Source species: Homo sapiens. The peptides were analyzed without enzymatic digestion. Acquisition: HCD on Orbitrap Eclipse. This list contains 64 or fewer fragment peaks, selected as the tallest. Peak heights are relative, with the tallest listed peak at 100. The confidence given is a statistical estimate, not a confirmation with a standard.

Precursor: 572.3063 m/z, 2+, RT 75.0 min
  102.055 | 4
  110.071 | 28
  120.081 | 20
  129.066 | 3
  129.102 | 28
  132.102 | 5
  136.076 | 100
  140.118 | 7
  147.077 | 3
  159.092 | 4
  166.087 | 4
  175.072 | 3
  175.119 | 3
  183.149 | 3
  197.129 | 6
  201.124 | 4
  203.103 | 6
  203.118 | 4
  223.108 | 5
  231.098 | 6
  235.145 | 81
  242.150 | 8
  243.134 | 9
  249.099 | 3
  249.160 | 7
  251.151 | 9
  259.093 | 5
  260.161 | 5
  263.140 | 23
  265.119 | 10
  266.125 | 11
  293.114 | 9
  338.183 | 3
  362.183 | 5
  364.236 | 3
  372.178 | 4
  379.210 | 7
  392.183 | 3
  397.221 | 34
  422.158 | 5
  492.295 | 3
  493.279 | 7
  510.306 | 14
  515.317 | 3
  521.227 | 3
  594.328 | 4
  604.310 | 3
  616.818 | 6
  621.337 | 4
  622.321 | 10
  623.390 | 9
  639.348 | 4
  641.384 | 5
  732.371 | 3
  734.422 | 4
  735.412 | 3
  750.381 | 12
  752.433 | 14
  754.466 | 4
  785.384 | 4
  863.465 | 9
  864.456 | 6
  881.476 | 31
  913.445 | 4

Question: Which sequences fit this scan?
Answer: VYEEILHQI
Certainty: almost certain

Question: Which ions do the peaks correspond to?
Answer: 102.055: Imm-E, 110.071: Imm-H, 132.102: y1, 136.076: Imm-Y, 231.098: int(EE-CO), 235.145: a2, 242.150: y2-H2O, 243.134: y2-NH3, 251.151: int(LH), 259.093: int(EE), 260.161: y2, 263.140: b2, 265.119: int(YE-CO), 266.125: int(HQ), 293.114: int(YE), 364.236: int(ILH), 372.178: int(EEI), 379.210: y3-H2O, 392.183: b3, 397.221: y3, 422.158: int(YEE), 492.295: y4-H2O, 493.279: y4-NH3, 510.306: y4, 521.227: b4, 623.390: y5, 734.422: y6-H2O, 735.412: y6-NH3, 752.433: y6, 863.465: y7-H2O, 864.456: y7-NH3, 881.476: y7

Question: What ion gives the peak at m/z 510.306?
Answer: m/z: 510.306 | Ion: y4 | Description: the last 4 residues (LHQI), charge 1+

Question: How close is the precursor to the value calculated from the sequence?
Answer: Calculated m/z: 572.3059; error: +0.8 ppm.

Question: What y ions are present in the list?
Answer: y1, y2, y3, y4, y5, y6 and y7.

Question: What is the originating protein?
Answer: Protein Niban 1 (NIBAN1, Q9BZQ8), residues 540 to 548.